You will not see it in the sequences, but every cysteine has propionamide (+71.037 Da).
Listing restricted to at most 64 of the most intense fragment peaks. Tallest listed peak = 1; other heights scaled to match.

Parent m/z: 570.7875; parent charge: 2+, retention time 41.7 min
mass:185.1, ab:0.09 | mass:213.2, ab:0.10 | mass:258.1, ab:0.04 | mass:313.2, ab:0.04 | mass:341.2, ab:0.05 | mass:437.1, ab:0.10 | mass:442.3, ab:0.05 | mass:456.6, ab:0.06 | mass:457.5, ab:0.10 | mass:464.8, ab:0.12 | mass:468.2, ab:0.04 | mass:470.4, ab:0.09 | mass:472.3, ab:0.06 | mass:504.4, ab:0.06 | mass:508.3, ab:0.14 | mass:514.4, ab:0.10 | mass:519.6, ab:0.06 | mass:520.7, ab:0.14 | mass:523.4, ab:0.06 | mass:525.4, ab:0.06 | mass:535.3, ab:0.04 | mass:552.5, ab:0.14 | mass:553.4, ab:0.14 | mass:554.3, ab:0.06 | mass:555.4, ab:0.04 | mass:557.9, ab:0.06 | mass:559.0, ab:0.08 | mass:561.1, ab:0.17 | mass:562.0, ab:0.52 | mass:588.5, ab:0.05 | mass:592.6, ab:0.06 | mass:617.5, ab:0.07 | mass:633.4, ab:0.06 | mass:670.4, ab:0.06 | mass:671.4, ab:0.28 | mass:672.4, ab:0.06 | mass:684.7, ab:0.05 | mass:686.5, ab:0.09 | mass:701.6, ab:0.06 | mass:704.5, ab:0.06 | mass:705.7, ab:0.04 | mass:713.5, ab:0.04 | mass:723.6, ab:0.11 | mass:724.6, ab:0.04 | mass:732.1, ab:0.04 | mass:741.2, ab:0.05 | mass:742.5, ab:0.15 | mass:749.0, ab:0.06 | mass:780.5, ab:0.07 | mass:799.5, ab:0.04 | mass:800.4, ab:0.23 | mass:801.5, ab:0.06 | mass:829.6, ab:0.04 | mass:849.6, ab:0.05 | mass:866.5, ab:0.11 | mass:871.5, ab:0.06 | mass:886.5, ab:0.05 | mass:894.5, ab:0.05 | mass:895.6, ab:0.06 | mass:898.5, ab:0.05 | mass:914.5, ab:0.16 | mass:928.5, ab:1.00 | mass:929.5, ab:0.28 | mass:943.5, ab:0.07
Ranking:
  LVGAEYAFDR (confident, 99%)
Mods: none
Molecular formula: C52H77N13O16
Precursor error: -0.6 ppm
Share of listed intensity explained: 53%
Cleavages seen: 7 of 9
Observed mass: 1139.560 Da
Peak annotations: 185.1: a2, 213.2: b2, 313.2: a4, 341.2: b4, 437.1: y3, 464.8: y8(2+), 470.4: b5, 508.3: y4, 514.4: y9(2+), 562.0: precursor-H2O(2+), 633.4: b6, 671.4: y5, 672.4: y5 iso1, 686.5: b7-H2O, 704.5: b7, 800.4: y6, 801.5: y6 iso1, 871.5: y7, 928.5: y8, 929.5: y8 iso1

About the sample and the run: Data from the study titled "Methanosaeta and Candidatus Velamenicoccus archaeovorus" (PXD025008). Protein cleavage by trypsin. Instrument: LTQ Orbitrap Velos (fragmentation by CID). The fragment scans are low resolution (about ±0.5 m/z).